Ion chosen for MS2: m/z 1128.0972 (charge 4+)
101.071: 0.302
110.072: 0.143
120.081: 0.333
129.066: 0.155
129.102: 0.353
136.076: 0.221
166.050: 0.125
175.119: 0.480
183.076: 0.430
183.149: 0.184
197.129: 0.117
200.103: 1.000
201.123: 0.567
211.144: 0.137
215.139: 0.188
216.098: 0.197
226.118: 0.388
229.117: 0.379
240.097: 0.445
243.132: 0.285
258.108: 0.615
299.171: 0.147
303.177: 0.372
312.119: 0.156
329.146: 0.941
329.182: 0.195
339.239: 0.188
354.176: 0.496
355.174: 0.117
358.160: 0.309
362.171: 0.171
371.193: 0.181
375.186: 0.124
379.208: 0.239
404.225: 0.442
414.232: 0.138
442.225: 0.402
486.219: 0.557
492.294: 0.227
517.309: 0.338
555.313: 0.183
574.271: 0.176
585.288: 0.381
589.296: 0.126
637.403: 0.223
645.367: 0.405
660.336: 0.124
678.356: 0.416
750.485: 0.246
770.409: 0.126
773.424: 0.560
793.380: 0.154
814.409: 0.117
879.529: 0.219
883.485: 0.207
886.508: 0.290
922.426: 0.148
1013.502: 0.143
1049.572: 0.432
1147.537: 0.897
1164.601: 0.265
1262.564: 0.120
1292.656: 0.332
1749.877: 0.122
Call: AQEILSQLPIKQGLLEFVDITATNHTNEIQDYLQQLTGAR
Confidence: highly likely, 90%
Formula: C199H322N54O65
Precursor mass error: +1.0 ppm
Share of listed intensity explained: 71%
Cleavages seen: 17 of 39
Observed mass: 4508.360 Da
Fragment ions: 175.119: y1 +R, 303.177: y3 +GA, 404.225: y4 +T, 517.309: y5 +L, 645.367: y6 +Q, 773.424: y7 +Q, 886.508: y8 +L, 1049.572: y9 +Y, 1164.601: y10 +D, 1292.656: y11 +Q, 1749.877: y15, 200.103: b2 +AQ, 329.146: b3 +E, 442.225: b4 +I, 555.313: b5 +L, 770.409: b7 +SQ, 883.485: b8 +L, 183.076: b2-NH3, 312.119: b3-NH3, 414.232: a4, 129.066: int. GA, 183.149: int. LP-CO, 197.129: int. IT-H2O, 201.123: int. LS, 211.144: int. LP, 215.139: int. IT, 216.098: int. SQ, 229.117: int. DI, 240.097: int. QE-H2O, 243.132: int. EI, 258.108: int. QE, 299.171: int. QGL, 329.182: int. LSQ, 339.239: int. PIK, 362.171: int. FVD, 371.193: int. QEI, 486.219: int. EIQD, 637.403: int. PIKQGL, 101.071: immonium Q, 110.072: immonium H, 120.081: immonium F, 136.076: immonium Y

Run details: The sample derives from Homo sapiens. The study maps proteome changes in primary human peripheral blood mononuclear cells upon inflammatory stimulation and subsequent dexamethasone treatment. This dataset holds the cytoplasmic protein fraction of untreated control cells from three donors, each analysed as four subsamples with two runs each. Sample conditions: material: peripheral blood mononuclear cells; treatment: untreated control; extract: cytoplasmic proteins; method: LC-MS/MS, Q Exactive. The proteins were cleaved with trypsin. Fragmentation method: HCD.